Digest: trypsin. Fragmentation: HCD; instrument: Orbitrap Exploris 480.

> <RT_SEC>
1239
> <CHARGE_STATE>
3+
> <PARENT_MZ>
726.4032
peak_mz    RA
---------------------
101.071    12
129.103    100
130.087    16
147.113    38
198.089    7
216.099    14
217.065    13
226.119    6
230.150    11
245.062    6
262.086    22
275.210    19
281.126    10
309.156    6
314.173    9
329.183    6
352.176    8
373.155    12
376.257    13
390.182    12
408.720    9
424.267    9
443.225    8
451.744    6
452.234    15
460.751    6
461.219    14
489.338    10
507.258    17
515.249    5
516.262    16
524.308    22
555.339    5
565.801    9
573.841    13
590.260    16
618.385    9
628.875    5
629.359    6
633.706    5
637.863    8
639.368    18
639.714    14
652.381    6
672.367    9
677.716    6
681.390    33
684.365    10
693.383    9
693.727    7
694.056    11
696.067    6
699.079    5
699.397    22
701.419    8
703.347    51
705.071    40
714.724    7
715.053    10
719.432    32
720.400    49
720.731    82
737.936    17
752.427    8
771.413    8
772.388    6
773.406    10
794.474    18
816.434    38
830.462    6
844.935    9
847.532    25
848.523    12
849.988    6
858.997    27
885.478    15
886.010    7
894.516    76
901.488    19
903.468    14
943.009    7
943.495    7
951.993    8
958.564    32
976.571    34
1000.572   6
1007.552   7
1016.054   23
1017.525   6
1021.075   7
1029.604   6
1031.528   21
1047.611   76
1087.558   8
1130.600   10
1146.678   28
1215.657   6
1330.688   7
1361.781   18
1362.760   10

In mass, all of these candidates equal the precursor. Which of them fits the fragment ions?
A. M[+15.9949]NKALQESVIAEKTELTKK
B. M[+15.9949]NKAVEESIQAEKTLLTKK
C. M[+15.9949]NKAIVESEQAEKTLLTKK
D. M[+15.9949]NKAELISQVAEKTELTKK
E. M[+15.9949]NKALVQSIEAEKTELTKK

D.

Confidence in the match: 99%
Peak annotations: 147.113 y1, 275.210 y2, 376.257 y3, 489.338 y4, 618.385 y5, 719.432 y6, 847.532 y7, 424.267 y7++, 976.571 y8, 1047.611 y9, 524.308 y9++, 1146.678 y10, 573.841 y10++, 637.863 y11++, 1361.781 y12, 681.390 y12++, 737.936 y13++, 794.474 y14++, 858.997 y15++, 894.516 y16++, 958.564 y17++, 262.086 b2, 390.182 b3, 461.219 b4, 590.260 b5, 703.347 b6, 352.176 b6++, 816.434 b7, 408.720 b7++, 903.468 b8, 452.234 b8++, 1031.528 b9, 516.262 b9++, 1130.600 b10, 565.801 b10++, 1330.688 b12, 844.935 b15++, 901.488 b16++, 951.993 b17++, 1016.054 b18++, 129.103 y1-H2O, 130.087 y1-NH3, 701.419 y6-H2O, 1029.604 y9-H2O, 628.875 y11-H2O++, 629.359 y11-NH3++, 849.988 y15-H2O++, 886.010 y16-NH3++, 198.089 b2-CH4SO, 245.062 b2-NH3, 373.155 b3-NH3, 443.225 b8-H2O++, 507.258 b9-H2O++, 771.413 b14-H2O++, 943.009 b17-H2O++, 943.495 b17-NH3++, 705.071 precursor-CH4SO+++, 720.400 precursor-H2O+++, 720.731 precursor-NH3+++, 216.099 internal-SQ, 230.150 internal-KT, 314.173 internal-AEL, 329.183 internal-KAE, 101.071 immonium Q